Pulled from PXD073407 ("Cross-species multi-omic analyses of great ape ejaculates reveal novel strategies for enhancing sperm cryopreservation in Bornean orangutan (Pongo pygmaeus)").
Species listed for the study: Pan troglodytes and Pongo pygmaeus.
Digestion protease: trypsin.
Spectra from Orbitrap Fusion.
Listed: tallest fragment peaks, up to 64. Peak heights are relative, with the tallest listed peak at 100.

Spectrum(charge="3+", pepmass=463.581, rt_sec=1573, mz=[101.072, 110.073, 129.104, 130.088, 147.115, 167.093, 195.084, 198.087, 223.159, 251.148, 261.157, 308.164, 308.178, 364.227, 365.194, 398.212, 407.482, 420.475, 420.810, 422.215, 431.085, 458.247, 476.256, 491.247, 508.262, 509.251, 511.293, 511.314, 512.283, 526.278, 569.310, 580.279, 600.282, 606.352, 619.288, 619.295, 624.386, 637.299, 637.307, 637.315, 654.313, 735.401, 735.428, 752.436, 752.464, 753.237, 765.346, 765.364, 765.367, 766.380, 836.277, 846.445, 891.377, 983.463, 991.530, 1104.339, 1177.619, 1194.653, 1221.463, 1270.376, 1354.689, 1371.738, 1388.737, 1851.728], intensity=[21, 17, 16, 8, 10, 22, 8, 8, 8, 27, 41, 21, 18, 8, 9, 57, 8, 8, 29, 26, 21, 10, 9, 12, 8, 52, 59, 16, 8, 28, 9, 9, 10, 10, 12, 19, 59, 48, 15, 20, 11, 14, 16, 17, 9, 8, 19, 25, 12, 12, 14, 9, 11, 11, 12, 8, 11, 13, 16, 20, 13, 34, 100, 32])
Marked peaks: 101.072 [imm(Q)]; 110.073 [imm(H)]; 130.088 [y(1)-NH3]; 147.115 [y(1)]; 167.093 [a(1)]; 261.157 [y(2)]; 365.194 [b(3)]; 398.212 [y(3)]; 422.215 [b(4)]; 509.251 [b(5)]; 511.293 [y(4)]; 619.295 [b(6)-H2O]; 624.386 [y(5)]; 637.307 [b(6)]; 735.428 [y(6)-NH3]; 752.436 [y(6)]; 765.364 [b(7)]; 991.530 [b(9)]; 1177.619 [y(11)-NH3]; 1194.653 [y(11)]; 1388.737 [parent]
Proposed peptide: H[+57.0215]LGGSQQLLHNK (confidence 0.60) / [+57.0215]-HLGGSQQLLHNK (confidence 0.25)
Precursor neutral mass: 1387.721 Da